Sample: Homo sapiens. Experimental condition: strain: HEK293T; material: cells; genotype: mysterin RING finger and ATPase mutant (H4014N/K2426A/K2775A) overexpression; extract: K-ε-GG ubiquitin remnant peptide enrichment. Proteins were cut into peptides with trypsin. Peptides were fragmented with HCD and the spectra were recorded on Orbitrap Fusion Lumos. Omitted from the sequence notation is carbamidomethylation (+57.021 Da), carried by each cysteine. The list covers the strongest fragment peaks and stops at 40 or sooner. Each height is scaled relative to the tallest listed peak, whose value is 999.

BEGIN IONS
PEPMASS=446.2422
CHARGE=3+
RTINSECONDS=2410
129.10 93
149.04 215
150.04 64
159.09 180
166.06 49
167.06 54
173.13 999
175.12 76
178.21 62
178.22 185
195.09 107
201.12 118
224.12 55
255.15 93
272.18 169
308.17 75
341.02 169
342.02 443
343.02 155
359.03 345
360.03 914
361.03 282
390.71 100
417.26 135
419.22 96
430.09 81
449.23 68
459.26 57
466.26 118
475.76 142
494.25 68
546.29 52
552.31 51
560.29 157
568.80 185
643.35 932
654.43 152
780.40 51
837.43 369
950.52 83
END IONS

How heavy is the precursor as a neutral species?
First m/z − 1.00728, then × 3: 1335.705 Da.

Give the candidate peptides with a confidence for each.
TVWLGHPEK[+114.0429]R
Estimated confidence: very strong
Runners-up: none found

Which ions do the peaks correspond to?
* 159.09 = imm. W
* 173.13 = a2+
* 175.12 = y1+
* 195.09 = internal GH
* 201.12 = b2+
* 308.17 = internal LGH
* 390.71 = y5++
* 417.26 = y2+
* 419.22 = y6++
* 475.76 = y7++
* 494.25 = internal WLGH
* 546.29 = y3+
* 560.29 = y8-NH3++
* 568.80 = y8++
* 643.35 = y4+
* 837.43 = y6+
* 950.52 = y7+

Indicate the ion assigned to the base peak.
Ion a2+ is the peak at m/z 173.13: the first 2 residues (TV), charge 1+, minus CO.

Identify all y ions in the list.
y1, y2, y3, y4, y5, y6, y7 and y8.